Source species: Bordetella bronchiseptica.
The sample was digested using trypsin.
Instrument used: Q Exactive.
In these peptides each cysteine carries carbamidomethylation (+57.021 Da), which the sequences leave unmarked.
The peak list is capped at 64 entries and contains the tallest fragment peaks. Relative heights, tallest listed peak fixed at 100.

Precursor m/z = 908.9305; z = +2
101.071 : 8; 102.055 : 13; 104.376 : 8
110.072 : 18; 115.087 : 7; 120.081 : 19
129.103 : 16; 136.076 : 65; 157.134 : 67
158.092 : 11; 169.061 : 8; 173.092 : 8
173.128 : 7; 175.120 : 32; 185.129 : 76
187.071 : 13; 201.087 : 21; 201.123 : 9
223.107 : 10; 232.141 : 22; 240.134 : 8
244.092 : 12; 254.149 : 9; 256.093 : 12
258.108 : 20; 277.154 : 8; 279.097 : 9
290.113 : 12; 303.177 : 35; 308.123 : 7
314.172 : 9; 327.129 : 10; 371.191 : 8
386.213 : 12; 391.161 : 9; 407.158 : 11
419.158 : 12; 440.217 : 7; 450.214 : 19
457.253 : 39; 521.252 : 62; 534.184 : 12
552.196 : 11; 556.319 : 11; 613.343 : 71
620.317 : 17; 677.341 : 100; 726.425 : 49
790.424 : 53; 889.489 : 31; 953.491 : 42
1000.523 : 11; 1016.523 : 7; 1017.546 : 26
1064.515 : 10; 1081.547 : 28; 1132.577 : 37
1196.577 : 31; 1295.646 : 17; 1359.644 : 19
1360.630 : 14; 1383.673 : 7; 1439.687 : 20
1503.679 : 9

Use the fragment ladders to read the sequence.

The precursor sits at m/z 908.9305 with charge 2+, so the neutral mass is 1815.846 Da.

y series (read from the C-terminus; start 19.018, water plus a proton):
y1 175.120: +156.102 = R
y2 232.141: +57.021 = G
y3 303.177: +71.036 = A
y4 450.214: +147.037 = M(+15.99)
y5 521.252: +71.038 = A
y6 620.317: +99.065 = V
y7 677.341: +57.024 = G
y8 790.424: +113.083 = L/I
y9 953.491: +163.067 = Y
y10 1081.547: +128.056 = Q
y11 1196.577: +115.030 = D
y12 1359.644: +163.067 = Y
y14 1503.679: +144.035 = possibly G + S (order not shown)
Remaining mass between the last y ion and MH+: 313.17 = unidentified residues

From a start of one proton (1.007), the b ions read from the N-terminal end:
b2 185.129: +184.122 = possibly A + L/I (order not shown)
b3 314.172: +129.043 = E
b4 371.191: +57.019 = G

b 371.191 plus y 1359.644 differs from the neutral mass plus two protons by 87.03 = S

So far the sequence reads [184.122 Da]EGSYDQYLGVAM(+15.99)AGR, with masses in place of the unread parts. Any L could be I.

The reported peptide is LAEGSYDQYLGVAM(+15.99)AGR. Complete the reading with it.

Gap 184.122 -> LA (184.121)
Peptide mass: 1815.846 Da (calculated).

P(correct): 0.99
Interpreted peaks: y1 175.12; y2 232.14; y3 303.18; y4 450.21; y5 521.25; y6 620.32; y7 677.34; y8 790.42; y9 953.49; y10 1081.55; y11 1196.58; y12 1359.64; y14 1503.68; b2 185.13; b3 314.17; b4 371.19; y1-NH3 158.09; y4-CH4SO 386.21; y5-CH4SO 457.25; y6-CH4SO 556.32; y7-CH4SO 613.34; y8-CH4SO 726.43; y9-CH4SO 889.49; y10-CH4SO 1017.55; y10-NH3 1064.52; y11-CH4SO 1132.58; y12-CH4SO 1295.65; y14-CH4SO 1439.69; b5-H2O 440.22; a2 157.13; EG-H2O internal 169.06; AE-CO internal 173.09; EG internal 187.07; AE internal 201.09; DQ internal 244.09; AEG internal 258.11; YL internal 277.15; YD internal 279.10; GSY-H2O internal 290.11; GSY internal 308.12; YDQ internal 407.16; imm. Q 101.07; imm. E 102.06; imm. Y 136.08